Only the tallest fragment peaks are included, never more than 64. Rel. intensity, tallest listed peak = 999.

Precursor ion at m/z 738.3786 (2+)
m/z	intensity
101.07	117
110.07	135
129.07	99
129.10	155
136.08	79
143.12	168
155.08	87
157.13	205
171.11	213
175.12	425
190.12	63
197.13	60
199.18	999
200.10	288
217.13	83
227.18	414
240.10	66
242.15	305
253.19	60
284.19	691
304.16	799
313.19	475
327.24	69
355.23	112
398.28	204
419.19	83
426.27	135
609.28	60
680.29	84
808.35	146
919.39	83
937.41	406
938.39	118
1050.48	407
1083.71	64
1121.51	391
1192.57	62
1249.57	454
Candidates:
- ILGAAIEQNFDER (0.99)
Monoisotopic mass: 1474.7416 Da
Bond coverage: 10 of 12
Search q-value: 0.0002
Protein: Proline--tRNA ligase (proS, Q0K6Q0)
Position in protein: 452-464
Residues whose order the peaks leave open: N9-F10
Labelled peaks: 101.07 (immonium Q); 129.07 (internal GA); 143.12 (internal LG-CO); 171.11 (internal LG); 175.12 (y1); 199.18 (a2); 200.10 (internal GAA); 227.18 (b2); 242.15 (internal LGA); 284.19 (b3); 304.16 (y2); 313.19 (internal LGAA); 327.24 (a4); 355.23 (b4); 398.28 (a5); 419.19 (y3); 426.27 (b5); 680.29 (y5); 808.35 (y6); 919.39 (y7-H2O); 937.41 (y7); 1050.48 (y8); 1121.51 (y9); 1192.57 (y10); 1249.57 (y11)

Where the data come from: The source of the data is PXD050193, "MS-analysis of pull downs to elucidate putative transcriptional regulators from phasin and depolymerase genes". Material from Cupriavidus necator H16 was analysed. Biotinylated promoter DNA on streptavidin magnetic beads pulled down proteins from French-press lysates. Eluates were separated by SDS-PAGE, then in-gel reduced, alkylated and trypsin-digested, and desalted on C18 StageTips. Analysis used a 50 cm C18 nanoLC column on a Q Exactive HF, DDA top10 HCD. The enzyme used for digestion was trypsin. Instrument for these spectra: Q Exactive HF. Fragment m/z values are singly charged equivalents where a charge could be assigned, and as recorded otherwise.